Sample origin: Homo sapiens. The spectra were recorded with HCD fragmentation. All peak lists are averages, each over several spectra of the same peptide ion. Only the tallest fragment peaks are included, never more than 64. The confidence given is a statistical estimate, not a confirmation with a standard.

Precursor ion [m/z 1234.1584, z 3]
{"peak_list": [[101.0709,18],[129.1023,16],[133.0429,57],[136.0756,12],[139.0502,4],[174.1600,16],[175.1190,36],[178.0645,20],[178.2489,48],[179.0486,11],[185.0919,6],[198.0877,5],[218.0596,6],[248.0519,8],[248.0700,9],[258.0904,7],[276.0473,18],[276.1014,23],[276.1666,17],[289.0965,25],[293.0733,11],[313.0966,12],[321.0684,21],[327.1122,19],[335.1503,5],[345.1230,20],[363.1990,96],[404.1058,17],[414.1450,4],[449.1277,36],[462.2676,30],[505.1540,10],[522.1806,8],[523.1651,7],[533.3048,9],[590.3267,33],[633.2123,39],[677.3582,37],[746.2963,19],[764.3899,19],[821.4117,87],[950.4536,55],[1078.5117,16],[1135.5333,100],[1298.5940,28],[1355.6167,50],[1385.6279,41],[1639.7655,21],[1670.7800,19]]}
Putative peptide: C(cam)C(cam)QPSC(cam)C(cam)QTSSC(cam)GTGC(cam)GIGGGIGYGQEGSSGAVSTR
Probability correct: 99%
Alternative assignments: -
Chemical formula: C140H226N48O58S6
Explained intensity: 75%
Bonds covered: 18 of 35
Taxon: Homo sapiens
Peak identities: 101.0709 = imm. Q, 133.0429 = a1, 136.0756 = imm. Y, 175.1190 = y1, 185.0919 = int. PS, 218.0596 = int. C(cam)G, 248.0700 = int. SC(cam), 276.1666 = y2, 289.0965 = int. C(cam)Q, 293.0733 = a2, 321.0684 = b2, 327.1122 = int. PSC(cam)-H2O, 345.1230 = int. PSC(cam), 363.1990 = y3, 449.1277 = b3, 462.2676 = y4, 505.1540 = int. PSC(cam)C(cam), 533.3048 = y5, 590.3267 = y6, 633.2123 = b5, 677.3582 = y7, 764.3899 = y8, 821.4117 = y9, 950.4536 = y10, 1078.5117 = y11, 1135.5333 = y12, 1298.5940 = y13, 1355.6167 = y14, 1639.7655 = y18